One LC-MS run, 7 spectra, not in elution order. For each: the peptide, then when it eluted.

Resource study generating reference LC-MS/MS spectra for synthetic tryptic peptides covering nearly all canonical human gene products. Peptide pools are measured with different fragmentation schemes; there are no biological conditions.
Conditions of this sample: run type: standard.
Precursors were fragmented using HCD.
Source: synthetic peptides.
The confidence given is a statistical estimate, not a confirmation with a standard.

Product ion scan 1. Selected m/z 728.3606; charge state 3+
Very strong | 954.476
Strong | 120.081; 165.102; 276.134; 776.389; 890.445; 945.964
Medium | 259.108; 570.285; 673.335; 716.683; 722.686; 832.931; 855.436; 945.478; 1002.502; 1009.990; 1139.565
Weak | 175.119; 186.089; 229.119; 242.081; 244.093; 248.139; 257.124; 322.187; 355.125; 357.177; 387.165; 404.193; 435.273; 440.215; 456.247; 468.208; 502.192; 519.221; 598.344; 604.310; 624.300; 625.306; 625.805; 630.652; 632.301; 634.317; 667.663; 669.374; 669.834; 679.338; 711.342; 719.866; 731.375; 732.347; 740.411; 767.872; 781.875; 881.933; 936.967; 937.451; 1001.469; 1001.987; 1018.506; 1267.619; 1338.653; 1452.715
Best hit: FQQDLVNAQHFDAAYIFR [0.99]
Peak annotations:
- y1, 175.119
- y2, 322.187
- y3, 435.273
- y5, 669.374
- y6, 740.411
- y7, 855.436
- y8, 1002.502
- y9, 1139.565
- y9²⁺, 570.285
- y10, 1267.619
- y10²⁺, 634.317
- y11, 1338.653
- y11²⁺, 669.834
- y12, 1452.715
- y13²⁺, 776.389
- y14²⁺, 832.931
- y15²⁺, 890.445
- y16²⁺, 954.476
- y17²⁺, 1018.506
- y17³⁺, 679.338
- b2, 276.134
- b3, 404.193
- b4, 519.221
- b5, 632.301
- b6, 731.375
- y10-H2O²⁺, 625.306
- y10-NH3²⁺, 625.805
- y13-NH3²⁺, 767.872
- y15-NH3²⁺, 881.933
- y16-H2O²⁺, 945.478
- y16-NH3²⁺, 945.964
- y17-NH3²⁺, 1009.990
- b2-NH3, 259.108
- b3-NH3, 387.165
- b4-NH3, 502.192
- a2, 248.139
- a5, 604.310
- precursor-NH3³⁺, 722.686
- NA internal, 186.089
- DL internal, 229.119
- QD internal, 244.093
- QQ internal, 257.124
- QDL internal, 357.177
- QDLV internal, 456.247
- F immonium, 120.081
Eluted at 45.8 min

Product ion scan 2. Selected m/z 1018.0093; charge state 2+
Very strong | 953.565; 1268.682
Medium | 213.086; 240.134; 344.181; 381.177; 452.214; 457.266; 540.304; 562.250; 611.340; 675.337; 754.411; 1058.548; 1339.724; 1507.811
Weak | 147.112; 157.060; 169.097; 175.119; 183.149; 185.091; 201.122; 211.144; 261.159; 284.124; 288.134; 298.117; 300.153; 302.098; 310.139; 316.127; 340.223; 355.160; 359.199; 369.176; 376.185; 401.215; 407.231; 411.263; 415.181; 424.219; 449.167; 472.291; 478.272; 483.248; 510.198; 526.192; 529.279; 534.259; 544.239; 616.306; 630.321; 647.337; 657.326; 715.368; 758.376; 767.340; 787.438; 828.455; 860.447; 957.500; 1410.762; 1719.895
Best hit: EWPDPAAPITEIVSQPER [0.99]
Peak annotations:
- y1, 175.119
- y3, 401.215
- y4, 529.279
- y5, 616.306
- y6, 715.368
- y7, 828.455
- y8, 957.500
- y9, 1058.548
- y11, 1268.682
- y12, 1339.724
- y13, 1410.762
- y14, 1507.811
- y14²⁺, 754.411
- y16, 1719.895
- y16²⁺, 860.447
- b2, 316.127
- b7, 767.340
- b2-H2O, 298.117
- b4-H2O, 510.198
- a2, 288.134
- PAA internal, 240.134
- DPA internal, 284.124
- PDP internal, 310.139
- ITE internal, 344.181
- QPE internal, 355.160
- PDPA internal, 381.177
- PDPAA internal, 452.214
- ITEI internal, 457.266
Eluted at 49.9 min

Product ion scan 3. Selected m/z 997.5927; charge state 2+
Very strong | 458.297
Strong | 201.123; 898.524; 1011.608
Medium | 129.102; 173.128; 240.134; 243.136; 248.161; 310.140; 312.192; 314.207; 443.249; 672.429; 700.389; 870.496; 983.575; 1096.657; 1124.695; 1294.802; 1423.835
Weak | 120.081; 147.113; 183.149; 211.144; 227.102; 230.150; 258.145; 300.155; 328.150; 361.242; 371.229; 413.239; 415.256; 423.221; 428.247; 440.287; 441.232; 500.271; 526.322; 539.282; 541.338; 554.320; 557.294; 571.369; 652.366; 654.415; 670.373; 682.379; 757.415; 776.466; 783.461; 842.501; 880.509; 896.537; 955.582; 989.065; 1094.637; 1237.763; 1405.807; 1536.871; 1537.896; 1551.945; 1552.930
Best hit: SLLEKEGLILPETLPLTK [0.99]
Peak annotations:
- y1, 147.113
- y2, 248.161
- y3, 361.242
- y4, 458.297
- y6, 672.429
- y8, 898.524
- y9, 1011.608
- y10, 1124.695
- y11, 1237.763
- y12, 1294.802
- y13, 1423.835
- y14, 1551.945
- y14²⁺, 776.466
- b2, 201.123
- b3, 314.207
- b4, 443.249
- b6, 700.389
- b7, 757.415
- b8, 870.496
- b9, 983.575
- b10, 1096.657
- b14, 1536.871
- y1-H2O, 129.102
- y2-H2O, 230.150
- y4-H2O, 440.287
- y6-H2O, 654.415
- y7-H2O, 783.461
- y8-H2O, 880.509
- b5-NH3, 554.320
- b6-H2O, 682.379
- b13-H2O, 1405.807
- a2, 173.128
- a4, 415.256
- a8, 842.501
- a9, 955.582
- precursor-NH3²⁺, 989.065
- LP-CO internal, 183.149
- LP internal, 211.144
- PE internal, 227.102
- EK-H2O internal, 240.134
- LE internal, 243.136
- EK internal, 258.145
- EGL internal, 300.155
- PET-H2O internal, 310.140
- TLP internal, 312.192
- PET internal, 328.150
- LEK internal, 371.229
- EGLI internal, 413.239
- LPET internal, 441.232
- LEKE internal, 500.271
Eluted at 49.8 min

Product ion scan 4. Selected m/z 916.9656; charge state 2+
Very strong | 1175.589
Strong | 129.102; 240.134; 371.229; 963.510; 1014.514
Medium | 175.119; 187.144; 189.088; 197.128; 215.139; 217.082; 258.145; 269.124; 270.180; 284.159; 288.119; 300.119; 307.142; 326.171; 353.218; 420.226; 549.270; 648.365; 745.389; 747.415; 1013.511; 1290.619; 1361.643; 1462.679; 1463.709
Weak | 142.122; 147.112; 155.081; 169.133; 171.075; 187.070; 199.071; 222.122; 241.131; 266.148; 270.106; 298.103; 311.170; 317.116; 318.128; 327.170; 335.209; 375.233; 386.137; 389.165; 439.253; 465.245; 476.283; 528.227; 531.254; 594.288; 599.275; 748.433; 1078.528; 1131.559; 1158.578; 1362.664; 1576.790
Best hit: EKLTADPDSEVATTSLR [0.99]
Peak annotations:
- y1, 175.119
- y3, 375.233
- y4, 476.283
- y6, 648.365
- y9, 963.510
- y10, 1078.528
- y11, 1175.589
- y12, 1290.619
- y13, 1361.643
- b2, 258.145
- b3, 371.229
- y10-NH3²⁺, 531.254
- b2-H2O, 240.134
- b3-H2O, 353.218
- TAD-H2O internal, 270.106
- TAD internal, 288.119
- PDS internal, 300.119
- PDSEV internal, 528.227
Eluted at 28.8 min

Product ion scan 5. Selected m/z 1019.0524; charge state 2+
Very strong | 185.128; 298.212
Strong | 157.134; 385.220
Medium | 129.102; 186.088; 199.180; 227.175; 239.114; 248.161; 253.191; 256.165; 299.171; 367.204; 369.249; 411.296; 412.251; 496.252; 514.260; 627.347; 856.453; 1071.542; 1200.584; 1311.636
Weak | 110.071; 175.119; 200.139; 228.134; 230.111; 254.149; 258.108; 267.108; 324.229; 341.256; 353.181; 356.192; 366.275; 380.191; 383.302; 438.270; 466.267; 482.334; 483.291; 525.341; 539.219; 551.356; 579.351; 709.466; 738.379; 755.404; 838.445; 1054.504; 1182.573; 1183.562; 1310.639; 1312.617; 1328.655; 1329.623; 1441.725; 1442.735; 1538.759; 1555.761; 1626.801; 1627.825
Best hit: AILLANLQESQTQLEHTK [0.99]
Peak annotations:
- y2, 248.161
- y3, 385.220
- y4, 514.260
- y5, 627.347
- y6, 755.404
- y7, 856.453
- y9, 1071.542
- y10, 1200.584
- y11, 1328.655
- y12, 1441.725
- y13, 1555.761
- y14, 1626.801
- b2, 185.128
- b3, 298.212
- b4, 411.296
- b5, 482.334
- b7, 709.466
- y1-H2O, 129.102
- y4-H2O, 496.252
- y6-NH3, 738.379
- y7-H2O, 838.445
- y10-H2O, 1182.573
- y10-NH3, 1183.562
- y11-H2O, 1310.639
- b6-NH3, 579.351
- a2, 157.134
- a4, 383.302
- AN internal, 186.088
- IL-CO internal, 199.180
- NL-CO internal, 200.139
- IL internal, 227.175
- NL internal, 228.134
- QT internal, 230.111
- HT internal, 239.114
- QE internal, 258.108
- EH internal, 267.108
- LAN internal, 299.171
- NLQ internal, 356.192
- LEH internal, 380.191
- H immonium, 110.071
- y12 M+1, 1442.735
Eluted at 39.4 min

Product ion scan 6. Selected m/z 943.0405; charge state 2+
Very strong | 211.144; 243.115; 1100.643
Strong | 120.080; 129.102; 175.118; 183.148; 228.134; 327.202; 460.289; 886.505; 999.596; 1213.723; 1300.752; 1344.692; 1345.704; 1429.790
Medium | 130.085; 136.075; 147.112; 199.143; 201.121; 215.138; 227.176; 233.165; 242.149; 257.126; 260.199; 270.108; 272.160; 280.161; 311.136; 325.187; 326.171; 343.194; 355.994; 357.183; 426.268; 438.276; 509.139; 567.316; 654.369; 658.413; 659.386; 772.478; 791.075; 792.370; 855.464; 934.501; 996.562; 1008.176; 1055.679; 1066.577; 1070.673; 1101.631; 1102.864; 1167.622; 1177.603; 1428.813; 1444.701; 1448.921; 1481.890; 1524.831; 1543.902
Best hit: TLGALESLTLNLAQLTAR [0.99]
Peak annotations:
- y1, 175.118
- y4, 460.289
- y6, 659.386
- y7, 772.478
- y9, 999.596
- y10, 1100.643
- y11, 1213.723
- y12, 1300.752
- y13, 1429.790
- b2, 215.138
- b3, 272.160
- b4, 343.194
- b9, 886.505
- b4-H2O, 325.187
- b5-H2O, 438.276
- b6-H2O, 567.316
- LGA internal, 242.149
- LAQL internal, 426.268
Eluted at 59.8 min

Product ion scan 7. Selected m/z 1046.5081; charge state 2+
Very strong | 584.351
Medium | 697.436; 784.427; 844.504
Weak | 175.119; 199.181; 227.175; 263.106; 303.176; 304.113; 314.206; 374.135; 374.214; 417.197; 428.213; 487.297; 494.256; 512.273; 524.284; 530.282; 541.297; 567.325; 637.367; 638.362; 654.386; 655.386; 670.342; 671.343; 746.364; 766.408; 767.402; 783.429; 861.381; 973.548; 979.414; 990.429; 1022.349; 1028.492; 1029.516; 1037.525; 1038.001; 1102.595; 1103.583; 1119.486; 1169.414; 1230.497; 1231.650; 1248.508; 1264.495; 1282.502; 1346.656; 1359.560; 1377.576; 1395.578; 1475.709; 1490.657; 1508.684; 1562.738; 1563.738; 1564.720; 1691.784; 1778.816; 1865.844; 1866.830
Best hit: LLSSESEDEEEFIPLAQR [0.99]
Peak annotations:
- y1, 175.119
- y2, 303.176
- y3, 374.214
- y4, 487.297
- y5, 584.351
- y6, 697.436
- y7, 844.504
- y8, 973.548
- y9, 1102.595
- y10, 1231.650
- y11, 1346.656
- y12, 1475.709
- y13, 1562.738
- y14, 1691.784
- y15, 1778.816
- y16, 1865.844
- b2, 227.175
- b3, 314.206
- b5, 530.282
- b7, 746.364
- b8, 861.381
- b9, 990.429
- b10, 1119.486
- b11, 1248.508
- b12, 1395.578
- b13, 1508.684
- y5-NH3, 567.325
- b5-H2O, 512.273
- b11-H2O, 1230.497
- b12-H2O, 1377.576
- b13-H2O, 1490.657
- a2, 199.181
- precursor-NH3²⁺, 1038.001
- SSE internal, 304.113
- LSSE internal, 417.197
- y13 M+1, 1563.738
Eluted at 43.7 min